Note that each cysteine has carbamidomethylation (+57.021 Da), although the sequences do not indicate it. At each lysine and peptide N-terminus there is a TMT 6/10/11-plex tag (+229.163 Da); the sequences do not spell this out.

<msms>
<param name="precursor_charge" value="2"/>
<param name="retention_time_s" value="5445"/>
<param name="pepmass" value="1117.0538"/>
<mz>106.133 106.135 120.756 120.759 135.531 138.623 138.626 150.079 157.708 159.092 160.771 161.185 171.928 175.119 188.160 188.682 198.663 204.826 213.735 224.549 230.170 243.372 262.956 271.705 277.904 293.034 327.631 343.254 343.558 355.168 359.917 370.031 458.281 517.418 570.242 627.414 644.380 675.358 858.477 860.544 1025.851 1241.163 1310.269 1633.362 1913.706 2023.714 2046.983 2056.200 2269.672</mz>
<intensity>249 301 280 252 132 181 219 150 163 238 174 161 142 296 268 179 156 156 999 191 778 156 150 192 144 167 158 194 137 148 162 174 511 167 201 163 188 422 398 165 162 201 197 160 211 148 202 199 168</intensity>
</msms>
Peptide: LDVSVDMPDELDLSNWR - fairly high
PTMs: only the fixed ones | Molecular formula: C94[13C]4H154N23[15N]O33S | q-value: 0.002 | Source protein: Ubiquitin carboxyl-terminal hydrolase (Usp5, Q9VZU7) | Organism: Drosophila melanogaster | Stretches of unproven order: V3-S4, V5-D6, M7-D12, L13-W16
Marked peaks: 175.119 y1, 675.358 y5, 343.254 b1, 458.281 b2, 644.380 b4, 858.477 b6, 159.092 Imm-W, 230.170 intact tag

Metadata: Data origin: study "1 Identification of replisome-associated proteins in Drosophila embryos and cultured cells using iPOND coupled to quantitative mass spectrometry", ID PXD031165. The specimen is from Drosophila melanogaster. Experimental condition: material: whole embryos; time: 3-5 h after egg laying (post-MZT); extract: iPOND streptavidin pull-down of EdU-labelled nascent chromatin; multiplexed conditions: EdU pulse and thymidine chase replicates. The protease used was trypsin. Which fragmentation method? HCD.